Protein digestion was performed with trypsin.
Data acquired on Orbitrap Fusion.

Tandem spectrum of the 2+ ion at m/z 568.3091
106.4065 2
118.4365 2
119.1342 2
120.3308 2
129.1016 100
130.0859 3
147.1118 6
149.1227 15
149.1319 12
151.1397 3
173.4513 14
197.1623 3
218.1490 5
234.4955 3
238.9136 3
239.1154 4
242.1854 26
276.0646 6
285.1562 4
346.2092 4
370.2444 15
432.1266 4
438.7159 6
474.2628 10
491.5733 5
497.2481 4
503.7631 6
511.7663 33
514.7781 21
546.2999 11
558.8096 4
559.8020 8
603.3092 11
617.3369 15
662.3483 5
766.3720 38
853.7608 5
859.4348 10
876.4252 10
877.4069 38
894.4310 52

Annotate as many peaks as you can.
y1-H2O (129.10), y7 (894.43), y6 (766.37), y7-NH3 (877.41), y8++ (511.77), b2 (242.19), b3 (370.24), y5 (603.31), y7-H2O (876.43), y4 (474.26), p-NH3++ (559.80), y7-H2O++ (438.72), y1 (147.11), y2 (218.15), b5 (662.35), y3 (346.21), y1-NH3 (130.09)

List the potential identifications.
LKQYEQQAK
Match probability: 99%

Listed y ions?
y1, y2, y3, y4, y5, y6, y7 and y8.